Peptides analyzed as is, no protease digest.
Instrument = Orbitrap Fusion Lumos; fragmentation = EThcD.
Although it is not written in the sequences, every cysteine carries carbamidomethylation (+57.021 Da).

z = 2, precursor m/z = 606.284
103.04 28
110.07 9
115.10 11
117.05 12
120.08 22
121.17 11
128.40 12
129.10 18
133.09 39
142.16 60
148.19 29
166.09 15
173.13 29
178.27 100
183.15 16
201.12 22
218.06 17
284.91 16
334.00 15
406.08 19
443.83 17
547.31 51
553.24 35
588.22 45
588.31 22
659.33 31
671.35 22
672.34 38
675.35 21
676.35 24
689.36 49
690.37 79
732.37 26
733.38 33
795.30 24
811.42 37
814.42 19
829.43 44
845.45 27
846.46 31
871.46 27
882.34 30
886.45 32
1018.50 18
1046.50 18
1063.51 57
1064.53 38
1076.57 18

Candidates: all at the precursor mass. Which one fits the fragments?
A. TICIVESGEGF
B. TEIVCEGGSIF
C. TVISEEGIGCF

C.

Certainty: 99%
Assigned peaks: 120.08 is imm(F); 166.09 is y1; 173.13 is a2; 201.12 is b2; 547.31 is c5; 553.24 is y5; 659.33 is b6; 675.35 is c6-H; 676.35 is c6; 733.38 is c7; 795.30 is z7; 811.42 is b8-H2O; 829.43 is b8; 845.45 is c8-H; 846.46 is c8; 882.34 is z8; 886.45 is b9; 1046.50 is b10; 1063.51 is c10